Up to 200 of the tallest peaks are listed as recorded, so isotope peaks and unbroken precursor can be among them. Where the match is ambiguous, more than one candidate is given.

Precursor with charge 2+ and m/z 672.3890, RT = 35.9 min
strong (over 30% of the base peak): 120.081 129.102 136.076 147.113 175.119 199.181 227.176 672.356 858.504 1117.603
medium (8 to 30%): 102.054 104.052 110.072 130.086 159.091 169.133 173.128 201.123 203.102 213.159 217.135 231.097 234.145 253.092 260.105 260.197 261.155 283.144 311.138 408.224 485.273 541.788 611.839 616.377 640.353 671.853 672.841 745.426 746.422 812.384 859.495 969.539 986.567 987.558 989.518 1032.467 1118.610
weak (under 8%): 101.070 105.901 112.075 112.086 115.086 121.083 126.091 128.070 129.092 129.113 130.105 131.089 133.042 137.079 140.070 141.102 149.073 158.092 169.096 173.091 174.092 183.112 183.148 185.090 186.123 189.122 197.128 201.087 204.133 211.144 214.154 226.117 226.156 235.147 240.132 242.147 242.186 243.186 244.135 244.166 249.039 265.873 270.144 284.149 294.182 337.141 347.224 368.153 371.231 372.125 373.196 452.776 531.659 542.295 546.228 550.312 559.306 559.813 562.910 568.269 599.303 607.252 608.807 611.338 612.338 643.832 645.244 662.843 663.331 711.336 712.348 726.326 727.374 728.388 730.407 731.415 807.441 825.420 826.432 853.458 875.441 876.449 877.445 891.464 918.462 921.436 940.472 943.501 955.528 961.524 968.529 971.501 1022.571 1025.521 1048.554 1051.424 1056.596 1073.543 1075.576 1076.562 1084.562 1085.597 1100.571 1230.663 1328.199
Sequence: LLMQLEAREIK [99%]
Formula: C59H106N16O17S
Intensity explained: 34%
Bond coverage: 8 of 10
Ions assigned: 101.070 = Imm-Q, 102.054 = Imm-E, 104.052 = Imm-M, 112.086 = Imm-R-NH3, 129.102 = y1-H2O, 129.113 = Imm-R, 130.086 = y1-NH3, 130.105 = y1-H2O iso1, 131.089 = y1-NH3 iso1, 147.113 = y1, 199.181 = a2, 227.176 = b2, 242.186 = y2-H2O, 260.197 = y2, 371.231 = y3-H2O, 485.273 = y8-NH3^2, 559.306 = y9^2, 559.813 = y9^2 iso1, 616.377 = y5, 745.426 = y6, 858.504 = y7, 955.528 = b8, 969.539 = y8-NH3, 986.567 = y8, 1100.571 = y9-NH3, 1117.603 = y9, 1118.610 = y9 iso1

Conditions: The method of fragmentation was HCD. Material: synthetic peptides.